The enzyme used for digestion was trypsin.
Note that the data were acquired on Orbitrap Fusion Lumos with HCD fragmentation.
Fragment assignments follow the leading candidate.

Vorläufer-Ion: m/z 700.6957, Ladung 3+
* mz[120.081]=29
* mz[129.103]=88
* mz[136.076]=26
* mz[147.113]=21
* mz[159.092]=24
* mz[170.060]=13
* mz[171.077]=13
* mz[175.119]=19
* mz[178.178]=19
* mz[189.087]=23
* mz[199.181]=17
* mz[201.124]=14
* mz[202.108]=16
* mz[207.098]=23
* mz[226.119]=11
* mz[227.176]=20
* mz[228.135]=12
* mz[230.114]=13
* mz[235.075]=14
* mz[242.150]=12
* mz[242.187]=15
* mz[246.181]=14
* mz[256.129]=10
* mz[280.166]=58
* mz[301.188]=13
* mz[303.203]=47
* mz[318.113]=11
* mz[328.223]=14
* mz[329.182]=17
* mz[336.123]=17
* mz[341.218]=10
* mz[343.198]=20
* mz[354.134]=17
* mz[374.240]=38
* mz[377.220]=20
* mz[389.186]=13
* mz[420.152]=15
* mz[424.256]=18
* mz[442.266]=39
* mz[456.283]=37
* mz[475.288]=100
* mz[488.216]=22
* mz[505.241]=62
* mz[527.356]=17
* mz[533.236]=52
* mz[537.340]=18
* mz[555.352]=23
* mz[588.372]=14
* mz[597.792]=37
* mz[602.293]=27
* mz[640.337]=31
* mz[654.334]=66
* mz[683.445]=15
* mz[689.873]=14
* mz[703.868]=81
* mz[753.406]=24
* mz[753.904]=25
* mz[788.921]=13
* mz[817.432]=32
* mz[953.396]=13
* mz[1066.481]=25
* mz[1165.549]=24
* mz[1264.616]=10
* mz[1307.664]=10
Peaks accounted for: 189.087 (y2-H2O), 207.098 (y2), 228.135 (VAG internal), 242.150 (AGL internal), 242.187 (b2), 329.182 (SAGL internal), 336.123 (y3-H2O), 341.218 (AGLV internal), 354.134 (y3), 389.186 (AGLM[Oxidation] internal), 597.792 (b12++), 654.334 (b13++), 703.868 (b14++), 753.406 (b15++), 753.904 (b15++ iso1), 788.921 (b16++), 817.432 (b17++), 1307.664 (b13)
Candidates:
* KLPETGTHDSAGLVVAGLM[Oxidation]ST - 90%
Elemental formula: C89H150N24O32S; Calculated monoisotopic mass: 2099.0569 Da; Precursor mass error: +4.0 ppm; Matched intensity: 28%; Cleavages seen: 9 of 20; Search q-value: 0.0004; Measured neutral mass: 2099.065 Da; Termini: one end was not made by the enzyme; Residues the ladder does not order: K1-L2, P3-G12, S20-T21